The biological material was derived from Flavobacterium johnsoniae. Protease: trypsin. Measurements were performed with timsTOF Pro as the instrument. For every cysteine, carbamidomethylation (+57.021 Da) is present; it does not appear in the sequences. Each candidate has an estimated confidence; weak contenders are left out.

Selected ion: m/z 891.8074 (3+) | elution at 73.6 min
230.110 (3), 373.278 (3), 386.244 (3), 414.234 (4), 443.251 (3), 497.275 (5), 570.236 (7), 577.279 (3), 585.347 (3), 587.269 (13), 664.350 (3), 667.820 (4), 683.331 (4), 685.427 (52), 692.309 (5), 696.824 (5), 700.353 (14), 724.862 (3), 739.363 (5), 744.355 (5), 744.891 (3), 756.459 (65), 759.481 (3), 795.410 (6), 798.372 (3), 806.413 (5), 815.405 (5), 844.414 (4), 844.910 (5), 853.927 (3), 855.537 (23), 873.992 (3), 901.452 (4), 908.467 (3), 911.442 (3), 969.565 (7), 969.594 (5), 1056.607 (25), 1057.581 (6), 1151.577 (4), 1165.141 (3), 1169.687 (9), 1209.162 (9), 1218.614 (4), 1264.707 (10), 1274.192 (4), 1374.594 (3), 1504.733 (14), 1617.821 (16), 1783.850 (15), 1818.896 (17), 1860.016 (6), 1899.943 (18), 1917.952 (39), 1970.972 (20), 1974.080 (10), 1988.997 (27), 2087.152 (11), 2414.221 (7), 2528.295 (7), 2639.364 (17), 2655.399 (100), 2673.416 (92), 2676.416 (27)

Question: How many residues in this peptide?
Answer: Residues: 24.

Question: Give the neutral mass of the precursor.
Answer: 2672.400 Da, found by subtracting 1.00728 from the m/z and multiplying the difference by 3.

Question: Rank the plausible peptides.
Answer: QESELINNKDYGLLSNVAPSQIIK [99%]

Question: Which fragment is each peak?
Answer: 230.11 a2 | 373.28 y3 | 414.23 internal LSNV | 443.25 internal SELI | 570.24 b5-NH3 | 577.28 b10-H2O²⁺ | 585.35 y11²⁺ | 587.27 b5 | 667.82 b11²⁺ | 683.33 b6-NH3 | 685.43 y6 | 700.35 b6 | 744.36 b13-NH3²⁺ | 756.46 y7 | 844.41 b15-NH3²⁺ | 844.91 b15-NH3²⁺ M+1 | 855.54 y8 | 969.57 y9 | 1056.61 y10 | 1165.14 y21²⁺ | 1169.69 y11 | 1374.59 b12-NH3 | 1504.73 b13 | 1617.82 b14 | 1818.90 b16 | 1860.02 y17 | 1899.94 b17-H2O | 1917.95 b17 | 1970.97 b18-H2O | 1974.08 y18 | 1989.00 b18 | 2087.15 y19 | 2414.22 b22 | 2528.30 y23-NH3 | 2673.42 parent

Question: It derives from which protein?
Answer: Type 2A encapsulin shell protein SrpI-like domain-containing protein (BKM63_22530, A0A1J7BM09), residues 129 to 152; number of other genes with the same peptide: 1.

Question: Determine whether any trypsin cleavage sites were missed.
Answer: Cleavage did not occur after K9; the total is 1.

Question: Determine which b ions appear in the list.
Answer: b5, b6, b11, b13, b14, b16, b17, b18 and b22.